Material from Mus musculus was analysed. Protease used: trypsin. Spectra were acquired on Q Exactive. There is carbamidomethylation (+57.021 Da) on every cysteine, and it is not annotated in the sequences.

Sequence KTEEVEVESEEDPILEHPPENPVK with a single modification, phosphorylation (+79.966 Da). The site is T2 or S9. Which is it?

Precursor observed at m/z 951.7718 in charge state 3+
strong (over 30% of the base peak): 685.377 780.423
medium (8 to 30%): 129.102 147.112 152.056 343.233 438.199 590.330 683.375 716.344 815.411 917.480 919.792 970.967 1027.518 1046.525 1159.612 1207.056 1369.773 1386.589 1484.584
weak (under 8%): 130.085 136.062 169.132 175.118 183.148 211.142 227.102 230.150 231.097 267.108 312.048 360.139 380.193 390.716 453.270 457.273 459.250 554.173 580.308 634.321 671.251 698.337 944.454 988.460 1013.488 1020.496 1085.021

The modification is assigned to S9: KTEEVEVES[+79.9663]EEDPILEHPPENPVK. Compatible with b(6) at 716.344, b(7) at 815.411 and b(8) at 944.454: S9. Not compatible: T2.

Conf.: firm, 99%
Fragment annotation: y(1) at 147.112, y(3) at 343.233, y(4) at 457.273, y(6) at 683.375, y(7) at 780.423, y(7)++ at 390.716, y(8) at 917.480, y(8)++ at 459.250, y(9) at 1046.525, y(10) at 1159.612, y(10)++ at 580.308, y(12)++ at 685.377, b(2) at 230.150, b(6) at 716.344, b(7) at 815.411, b(8) at 944.454, b(12) at 1484.584, y(1)-H2O at 129.102, y(1)-NH3 at 130.085, y(17)-H3PO4++ at 970.967, y(18)-H3PO4++ at 1020.496, y(19)-H3PO4++ at 1085.021, b(6)-H2O at 698.337, b(9)-H3PO4 at 1013.488, b(12)-H3PO4 at 1386.589, b(17)-H3PO4++ at 988.460, b(21)-H3PO4++ at 1207.056, int PI-CO at 183.148, int PI at 211.142, int PE at 227.102, int TE at 231.097, int EH at 267.108, int TEE at 360.139, int LEH at 380.193, int PPEN at 438.199, int PILE at 453.270, int PILEH at 590.330, int PPENPV at 634.321